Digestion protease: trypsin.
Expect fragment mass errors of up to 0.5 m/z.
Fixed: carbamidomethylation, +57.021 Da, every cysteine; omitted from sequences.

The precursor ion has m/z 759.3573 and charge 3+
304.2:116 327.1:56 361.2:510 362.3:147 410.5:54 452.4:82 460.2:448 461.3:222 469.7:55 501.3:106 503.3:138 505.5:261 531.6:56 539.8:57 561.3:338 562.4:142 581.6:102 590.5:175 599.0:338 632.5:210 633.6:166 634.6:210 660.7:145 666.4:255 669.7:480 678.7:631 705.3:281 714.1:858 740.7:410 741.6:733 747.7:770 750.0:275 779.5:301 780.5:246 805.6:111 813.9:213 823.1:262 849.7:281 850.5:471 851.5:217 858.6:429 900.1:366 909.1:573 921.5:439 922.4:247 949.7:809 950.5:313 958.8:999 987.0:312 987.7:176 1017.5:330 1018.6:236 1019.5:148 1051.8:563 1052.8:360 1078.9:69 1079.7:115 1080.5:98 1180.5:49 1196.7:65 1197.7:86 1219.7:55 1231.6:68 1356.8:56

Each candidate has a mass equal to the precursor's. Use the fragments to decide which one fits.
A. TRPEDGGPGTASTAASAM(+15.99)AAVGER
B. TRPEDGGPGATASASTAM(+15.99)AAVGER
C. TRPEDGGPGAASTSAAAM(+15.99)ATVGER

(C)
b and y ions matched: 11 for A, 20 for B and 28 for C.

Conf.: almost certain, 99%
Assignments:
- 304.2: y2
- 327.1: a3
- 361.2: y3
- 362.3: y3 13C
- 460.2: y4
- 469.7: b10++
- 505.5: b11++
- 539.8: b12-H2O++
- 561.3: y5
- 562.4: y5 13C
- 632.5: y6
- 634.6: y13++
- 669.7: y14++ or b15-H2O++
- 678.7: b15++
- 714.1: b16++
- 779.5: y7
- 813.9: b18-H2O++
- 823.1: b18++
- 850.5: y8
- 851.5: y8 13C
- 858.6: b19++
- 900.1: b20-H2O++
- 909.1: b20++
- 921.5: y9
- 922.4: y9 13C
- 949.7: b21-H2O++
- 958.8: b21++
- 987.0: b22++
- 1051.8: b23++
- 1078.9: y23-H2O++
- 1079.7: y11
- 1080.5: y11 13C
- 1197.7: b13